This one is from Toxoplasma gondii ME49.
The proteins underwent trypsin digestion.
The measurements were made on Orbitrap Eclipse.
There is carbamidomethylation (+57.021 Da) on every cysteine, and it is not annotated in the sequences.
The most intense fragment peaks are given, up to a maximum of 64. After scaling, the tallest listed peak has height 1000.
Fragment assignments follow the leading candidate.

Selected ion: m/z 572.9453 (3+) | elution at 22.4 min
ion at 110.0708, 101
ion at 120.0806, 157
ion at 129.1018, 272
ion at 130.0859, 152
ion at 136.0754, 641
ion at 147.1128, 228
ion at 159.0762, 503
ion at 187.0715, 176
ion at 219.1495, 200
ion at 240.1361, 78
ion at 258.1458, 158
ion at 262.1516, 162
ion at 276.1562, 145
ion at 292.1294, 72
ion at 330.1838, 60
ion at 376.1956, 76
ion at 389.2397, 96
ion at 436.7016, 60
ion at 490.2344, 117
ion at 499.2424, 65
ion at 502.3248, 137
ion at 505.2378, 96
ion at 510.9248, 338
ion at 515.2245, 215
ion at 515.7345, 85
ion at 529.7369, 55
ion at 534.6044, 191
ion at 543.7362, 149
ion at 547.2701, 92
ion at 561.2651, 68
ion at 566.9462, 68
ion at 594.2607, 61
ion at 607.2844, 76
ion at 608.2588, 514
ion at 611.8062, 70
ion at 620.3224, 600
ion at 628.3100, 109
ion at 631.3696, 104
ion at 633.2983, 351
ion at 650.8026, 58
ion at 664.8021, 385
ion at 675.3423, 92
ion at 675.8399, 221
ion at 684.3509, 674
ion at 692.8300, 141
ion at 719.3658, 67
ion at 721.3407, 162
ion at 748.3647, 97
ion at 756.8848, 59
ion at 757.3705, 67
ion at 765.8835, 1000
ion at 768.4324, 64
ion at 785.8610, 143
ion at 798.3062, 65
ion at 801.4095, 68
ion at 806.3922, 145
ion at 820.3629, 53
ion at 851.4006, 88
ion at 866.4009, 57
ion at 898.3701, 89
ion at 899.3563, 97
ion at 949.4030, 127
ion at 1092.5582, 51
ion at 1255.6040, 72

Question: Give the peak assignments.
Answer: 110.07 imm H, 129.10 y1-H2O, 130.09 y1-NH3, 136.08 imm Y, 147.11 y1, 159.08 a2, 187.07 b2, 258.15 y2-H2O, 276.16 y2, 292.13 YQ internal, 389.24 y3, 502.32 y4, 510.92 y12 3+, 534.60 y13 3+, 543.74 b9 2+, 566.95 p-H2O 3+, 608.26 b10 2+, 611.81 y10-NH3 2+, 620.32 y10 2+, 631.37 y5, 664.80 b11 2+, 675.34 y11-H2O 2+, 675.84 y11-NH3 2+, 684.35 y11 2+, 721.34 b12 2+, 756.88 y12-H2O 2+, 757.37 y12-NH3 2+, 765.88 y12 2+, 768.43 y6, 785.86 b13 2+, 801.41 y13 2+, 820.36 b7, 949.40 b8

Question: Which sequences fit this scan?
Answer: DAYQGREEHELIEK (prob. 0.99)